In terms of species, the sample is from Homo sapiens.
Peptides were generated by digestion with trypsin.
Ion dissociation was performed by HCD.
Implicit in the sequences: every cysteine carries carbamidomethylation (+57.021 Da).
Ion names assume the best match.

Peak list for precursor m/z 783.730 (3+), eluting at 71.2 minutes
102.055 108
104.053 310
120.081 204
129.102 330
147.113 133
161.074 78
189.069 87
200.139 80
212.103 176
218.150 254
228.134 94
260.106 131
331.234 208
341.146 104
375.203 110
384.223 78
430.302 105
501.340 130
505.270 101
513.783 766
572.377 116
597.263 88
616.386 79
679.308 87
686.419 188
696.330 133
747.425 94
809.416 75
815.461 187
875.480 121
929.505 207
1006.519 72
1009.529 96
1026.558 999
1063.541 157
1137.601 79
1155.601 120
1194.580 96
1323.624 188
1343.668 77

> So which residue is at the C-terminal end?
Lysine, i.e. K.

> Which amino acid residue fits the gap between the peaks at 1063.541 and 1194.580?
The gap equals 131.039 and corresponds to methionine (M), which has a residue mass of 131.040.

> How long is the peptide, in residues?
It contains 21 residues.

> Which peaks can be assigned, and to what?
{"y1 +K": 147.113, "y2 +A": 218.150, "y3 +I": 331.234, "y4 +V": 430.302, "y5 +A": 501.340, "y6 +A": 572.377, "y7 +N": 686.419, "y8 +E": 815.461, "y9 +N": 929.505, "y10 +P": 1026.558, "y10++": 513.783, "y11 +E": 1155.601, "y13 +GM": 1343.668, "b5": 616.386, "b6 +M": 747.425, "b7 +Q": 875.480, "b8 +M": 1006.519, "b9 +G": 1063.541, "b10 +M": 1194.580, "b11 +E": 1323.624, "y1-H2O": 129.102, "y2-H2O": 200.139, "y10-NH3": 1009.529, "y10-NH3++": 505.270, "int MG-CO": 161.074, "int MG": 189.069, "int PN": 212.103, "int NL": 228.134, "int MQ": 260.106, "int EPN": 341.146, "int NLF": 375.203, "int PNENAA": 597.263, "immonium E": 102.055, "immonium M": 104.053, "immonium F": 120.081}

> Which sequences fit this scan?
IKNLFMQMGMEPNENAAVIAK
Confidence: near certain, 99%